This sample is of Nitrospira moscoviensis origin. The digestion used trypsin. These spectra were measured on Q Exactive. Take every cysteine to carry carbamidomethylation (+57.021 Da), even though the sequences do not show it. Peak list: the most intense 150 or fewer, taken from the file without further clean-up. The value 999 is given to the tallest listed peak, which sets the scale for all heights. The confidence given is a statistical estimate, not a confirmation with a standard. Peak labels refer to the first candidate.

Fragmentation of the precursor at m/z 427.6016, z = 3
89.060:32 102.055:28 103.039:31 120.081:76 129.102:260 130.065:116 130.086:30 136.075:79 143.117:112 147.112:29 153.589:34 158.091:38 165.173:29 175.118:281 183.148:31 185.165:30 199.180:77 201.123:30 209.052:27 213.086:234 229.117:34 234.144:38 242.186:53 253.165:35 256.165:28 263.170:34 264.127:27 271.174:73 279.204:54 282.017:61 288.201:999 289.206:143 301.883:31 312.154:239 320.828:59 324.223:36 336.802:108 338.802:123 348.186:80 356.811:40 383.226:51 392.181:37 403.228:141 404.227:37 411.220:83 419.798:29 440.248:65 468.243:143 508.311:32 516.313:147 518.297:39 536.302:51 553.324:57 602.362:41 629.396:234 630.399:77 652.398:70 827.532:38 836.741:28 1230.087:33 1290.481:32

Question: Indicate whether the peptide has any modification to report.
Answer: Negative.

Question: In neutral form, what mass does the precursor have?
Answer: 1279.783 Da. Working: subtract the proton mass 1.00728 from the m/z, then multiply by 3.

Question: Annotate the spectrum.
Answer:
175.118 → y1 +R
288.201 → y2 +I
403.228 → y3 +D
516.313 → y4 +L
629.396 → y5 +L
827.532 → y7 +VV
242.186 → b2 +LK
652.398 → b6
158.091 → y1-NH3
271.174 → y2-NH3
536.302 → b5-NH3
201.123 → internal LD-CO
213.086 → internal PD
229.117 → internal LD
312.154 → internal PDV
411.220 → internal PDVV
440.248 → internal KPDV
289.206 → y2 M+1
404.227 → y3 M+1
630.399 → y5 M+1

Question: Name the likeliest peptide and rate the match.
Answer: LKPDVVLLDIR (confidence 0.98)

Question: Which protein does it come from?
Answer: Transcriptional regulatory protein DevR (DosR) (devR, A0A0K2G7M3), residues 53 to 63.

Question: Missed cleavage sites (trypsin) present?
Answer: No, none.

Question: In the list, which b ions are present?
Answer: b2 and b6.

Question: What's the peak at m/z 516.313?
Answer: The signal at m/z 516.313 is annotated y4: the last 4 residues (LDIR), charge 1+.